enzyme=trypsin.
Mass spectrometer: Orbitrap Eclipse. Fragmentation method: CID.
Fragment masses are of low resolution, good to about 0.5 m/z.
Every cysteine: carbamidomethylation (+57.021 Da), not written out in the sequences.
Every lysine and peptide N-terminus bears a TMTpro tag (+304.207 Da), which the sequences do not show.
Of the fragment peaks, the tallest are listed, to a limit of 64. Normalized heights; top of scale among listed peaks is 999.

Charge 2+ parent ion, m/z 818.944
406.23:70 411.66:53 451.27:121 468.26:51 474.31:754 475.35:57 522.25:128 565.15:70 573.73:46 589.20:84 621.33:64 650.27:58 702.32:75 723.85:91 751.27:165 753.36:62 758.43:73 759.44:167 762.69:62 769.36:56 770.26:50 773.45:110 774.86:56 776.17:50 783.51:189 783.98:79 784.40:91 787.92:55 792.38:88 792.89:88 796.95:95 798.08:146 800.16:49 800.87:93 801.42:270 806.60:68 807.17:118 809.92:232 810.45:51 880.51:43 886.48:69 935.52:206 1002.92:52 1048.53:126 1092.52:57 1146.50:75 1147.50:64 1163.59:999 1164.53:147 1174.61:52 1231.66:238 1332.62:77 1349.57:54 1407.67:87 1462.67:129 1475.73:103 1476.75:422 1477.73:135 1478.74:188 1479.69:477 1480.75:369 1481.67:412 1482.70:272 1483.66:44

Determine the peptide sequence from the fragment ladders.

The 2+ precursor at m/z 818.944 corresponds to a neutral mass of 1635.873 Da.

y ladder (C-terminus first), start = water + proton (19.018):
y? 474.31: +455.29 = a gap (residues unknown)
y? 589.20: +114.89 = D
y? 702.32: +113.12 = L/I
y? 886.48: +184.16 = a gap that may be A + L/I, or P + S (this step gives no order)
y? 1174.61: +288.13 = a gap that may be C(+57.02) + Q (this step gives no order)
y? 1231.66: +57.05 = G
Difference between MH+ and the last y ion: 405.22 = T with the terminal +304.21

b series from the N-terminal end, starting value H+ (1.007):
b1 406.23: +405.22 = T with the terminal +304.21
b? 751.27: +345.04 = a gap (residues unknown)
b? 935.52: +184.25 = a gap that may be A + L/I, or P + S (this step gives no order)
b? 1048.53: +113.01 = L/I
b? 1163.59: +115.06 = D
b? 1349.57: +185.98 = W
b? 1462.67: +113.10 = L/I
Subtract the last b ion from the whole peptide (MH+, less water): 156.20 = R

What the steps support is TG[288.13 Da][184.25 Da]LDWLR; they leave the rest open. Read L as L or I.

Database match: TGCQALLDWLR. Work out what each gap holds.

288.13 Da is C[Carbamidomethyl]Q, whose residues add up to 288.089.
184.25 Da is AL, whose residues add up to 184.121.
The peptide's calculated mass is 1635.873 Da.

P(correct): 0.99
Peak labels:
  406.23 b1+
  474.31 y3+
  475.35 y3+ isotope
  589.20 y4+
  702.32 y5+
  751.27 b4+
  809.92 parent-H2O++
  886.48 y7+
  935.52 b6+
  1048.53 b7+
  1146.50 b8-NH3+
  1147.50 b8-NH3+ isotope
  1163.59 b8+
  1164.53 b8+ isotope
  1174.61 y9+
  1231.66 y10+
  1332.62 b9-NH3+
  1349.57 b9+
  1462.67 b10+